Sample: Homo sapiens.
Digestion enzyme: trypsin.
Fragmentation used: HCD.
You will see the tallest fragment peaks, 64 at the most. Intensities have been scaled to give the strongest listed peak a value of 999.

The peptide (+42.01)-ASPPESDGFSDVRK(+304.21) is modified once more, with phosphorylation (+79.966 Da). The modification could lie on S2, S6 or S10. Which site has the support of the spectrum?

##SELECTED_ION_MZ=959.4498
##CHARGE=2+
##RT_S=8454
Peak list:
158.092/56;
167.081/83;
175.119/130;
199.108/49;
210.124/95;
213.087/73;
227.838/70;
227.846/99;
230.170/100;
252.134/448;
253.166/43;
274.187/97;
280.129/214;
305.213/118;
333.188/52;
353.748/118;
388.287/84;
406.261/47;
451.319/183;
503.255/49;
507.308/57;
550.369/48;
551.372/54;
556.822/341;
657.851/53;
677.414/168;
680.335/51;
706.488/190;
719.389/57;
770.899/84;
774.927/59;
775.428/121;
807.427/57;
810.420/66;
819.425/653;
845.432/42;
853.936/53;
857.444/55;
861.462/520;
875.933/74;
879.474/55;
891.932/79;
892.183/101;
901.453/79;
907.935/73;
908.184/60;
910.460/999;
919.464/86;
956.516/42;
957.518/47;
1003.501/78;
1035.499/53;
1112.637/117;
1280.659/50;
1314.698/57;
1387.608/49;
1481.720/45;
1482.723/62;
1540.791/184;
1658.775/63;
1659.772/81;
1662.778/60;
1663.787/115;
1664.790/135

The site turns out to be S2: (+42.01)-AS(+79.97)PPESDGFSDVRK(+304.21). Take y(11)^2 at 770.899, y(12)^2 at 819.425 and y(11) at 1540.791: this evidence fits S2 and not S6. A fit to y(7)^2 at 556.822, y(12)^2 at 819.425 and y(11) at 1540.791 is obtained with S2 and not with S10.

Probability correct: 99%
Assignments:
* 910.46 = precursor-98^2
* 819.43 = y(12)^2
* 556.82 = y(7)^2
* 280.13 = b(3)-98
* 706.49 = y(3)
* 1540.79 = y(11)
* 451.32 = y(1)
* 305.21 = cleaved tag
* 1112.64 = y(7)
* 770.90 = y(11)^2
* 810.42 = y(12)-18^2
* 1314.70 = y(9)
* 853.94 = y(13)-98^2
* 657.85 = y(9)^2